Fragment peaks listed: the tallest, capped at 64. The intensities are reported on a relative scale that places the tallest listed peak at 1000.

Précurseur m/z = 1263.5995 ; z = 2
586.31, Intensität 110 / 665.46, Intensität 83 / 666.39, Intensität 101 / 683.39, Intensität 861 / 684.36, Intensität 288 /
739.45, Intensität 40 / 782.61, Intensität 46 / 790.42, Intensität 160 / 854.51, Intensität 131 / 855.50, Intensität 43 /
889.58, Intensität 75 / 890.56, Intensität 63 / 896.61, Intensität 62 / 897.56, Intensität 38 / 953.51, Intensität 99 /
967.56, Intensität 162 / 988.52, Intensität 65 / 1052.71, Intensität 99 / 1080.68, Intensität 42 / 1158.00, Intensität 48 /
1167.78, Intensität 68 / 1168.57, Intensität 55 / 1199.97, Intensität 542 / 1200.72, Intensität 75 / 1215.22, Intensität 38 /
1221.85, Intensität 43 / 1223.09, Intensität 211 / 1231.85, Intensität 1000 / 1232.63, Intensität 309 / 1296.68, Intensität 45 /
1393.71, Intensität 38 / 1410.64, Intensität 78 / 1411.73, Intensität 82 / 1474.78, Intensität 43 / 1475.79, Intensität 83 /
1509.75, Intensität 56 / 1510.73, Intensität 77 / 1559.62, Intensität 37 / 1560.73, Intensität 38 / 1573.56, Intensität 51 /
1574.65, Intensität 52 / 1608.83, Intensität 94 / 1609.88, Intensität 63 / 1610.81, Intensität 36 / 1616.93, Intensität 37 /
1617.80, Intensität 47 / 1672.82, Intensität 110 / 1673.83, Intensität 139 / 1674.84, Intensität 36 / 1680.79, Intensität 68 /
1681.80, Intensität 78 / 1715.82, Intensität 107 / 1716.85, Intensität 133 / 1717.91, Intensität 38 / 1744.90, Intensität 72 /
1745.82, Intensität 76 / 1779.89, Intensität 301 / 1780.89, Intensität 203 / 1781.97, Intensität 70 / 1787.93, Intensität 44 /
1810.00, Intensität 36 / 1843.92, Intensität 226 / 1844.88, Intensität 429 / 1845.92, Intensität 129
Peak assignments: y5 = 586.31, y6 = 683.39, y7 = 782.61, y8 = 896.61, y9 = 967.56, y10 = 1080.68, y11 = 1167.78, y13 = 1474.78, y15 = 1672.82, y16 = 1787.93, b4 = 739.45, b5 = 854.51, b6 = 953.51, b7 = 1052.71, b11 = 1559.62, b13 = 1744.90, b14 = 1843.92, y6-H2O = 665.46, y6-NH3 = 666.39, y12-H2O = 1296.68, a13 = 1716.85, y6 13C = 684.36, b5 13C = 855.50, y8 13C = 897.56, b11 13C = 1560.73, y15 13C = 1673.83, b13 13C = 1745.82
Assignment: (+304.21)-EM(+15.99)SADVVC(+57.02)M(+15.99)SLANVPPGEQR, 99%
Modifications: an iTRAQ 8-plex tag on the N-terminus, oxidation on M2, carbamidomethylation on C8 and oxidation on M9; Calculated mass: 2525.1867 Da; Precursor mass error: -0.9 ppm; Matched intensity: 39%; Bond coverage: 11 of 19; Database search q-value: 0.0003; Stretches of unproven order: E1-A4, C8-M9, P16-R20

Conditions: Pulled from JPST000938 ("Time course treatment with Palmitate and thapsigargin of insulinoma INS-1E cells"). Sample from Rattus rattus. For digestion, trypsin was used. Note that the data were acquired on LTQ Orbitrap Velos with CID fragmentation. Fragment tolerance: 0.5 m/z.